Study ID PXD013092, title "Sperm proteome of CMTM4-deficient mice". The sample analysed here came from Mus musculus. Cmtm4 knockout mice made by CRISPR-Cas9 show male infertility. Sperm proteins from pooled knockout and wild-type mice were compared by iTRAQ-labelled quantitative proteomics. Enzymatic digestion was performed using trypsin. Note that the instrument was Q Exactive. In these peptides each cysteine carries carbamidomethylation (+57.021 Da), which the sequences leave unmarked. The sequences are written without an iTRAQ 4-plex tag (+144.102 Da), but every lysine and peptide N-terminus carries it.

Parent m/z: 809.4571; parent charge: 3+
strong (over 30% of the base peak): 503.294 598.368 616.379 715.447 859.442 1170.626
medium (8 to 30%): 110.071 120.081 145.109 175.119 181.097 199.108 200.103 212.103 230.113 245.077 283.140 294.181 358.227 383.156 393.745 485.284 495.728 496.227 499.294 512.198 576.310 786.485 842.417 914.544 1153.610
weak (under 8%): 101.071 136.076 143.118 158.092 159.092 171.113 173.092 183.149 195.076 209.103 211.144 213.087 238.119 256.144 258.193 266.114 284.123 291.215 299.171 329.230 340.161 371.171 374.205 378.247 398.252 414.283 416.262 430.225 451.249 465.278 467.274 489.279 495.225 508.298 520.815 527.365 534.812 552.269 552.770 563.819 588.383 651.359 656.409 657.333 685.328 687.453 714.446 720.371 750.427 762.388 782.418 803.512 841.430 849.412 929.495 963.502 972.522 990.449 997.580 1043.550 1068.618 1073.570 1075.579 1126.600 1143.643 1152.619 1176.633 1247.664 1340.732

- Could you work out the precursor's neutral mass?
  Using (m/z − 1.00728) × 3, the mass is 2425.349 Da.

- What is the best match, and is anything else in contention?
  1. IASSIVAQTAGIPTLPWSGSGLR | 99%

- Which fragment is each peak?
  101.071 = imm Q | 143.118 = internal VA-CO | 145.109 = cleaved tag | 158.092 = y1-NH3 | 159.092 = imm W | 171.113 = internal VA | 173.092 = internal TA | 175.119 = y1 | 181.097 = internal PT-H2O | 183.149 = internal IP-CO | 199.108 = internal PT | 200.103 = internal AQ | 211.144 = internal IP | 212.103 = internal QT-H2O | 230.113 = internal QT | 258.193 = b1 | 299.171 = internal VAQ | 329.230 = b2 | 371.171 = internal PWS | 398.252 = b3-H2O | 416.262 = b3 | 430.225 = y8^2+ | 485.284 = b4-H2O | 489.279 = y5 | 503.294 = b4 | 576.310 = y6 | 588.383 = a5 | 598.368 = b5-H2O | 616.379 = b5 | 687.453 = a6 | 715.447 = b6 | 762.388 = y7 | 786.485 = b7 | 841.430 = y8-H2O | 842.417 = y8-NH3 | 859.442 = y8 | 914.544 = b8 | 972.522 = y9 | 997.580 = b9-H2O | 1068.618 = b10-H2O | 1073.570 = y10 | 1143.643 = b11 | 1152.619 = y11-H2O | 1153.610 = y11-NH3 | 1170.626 = y11 | 1340.732 = y13

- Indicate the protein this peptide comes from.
  Acetyl-CoA carboxylase 1 (Acaca, Q5SWU9), residues 243 to 265.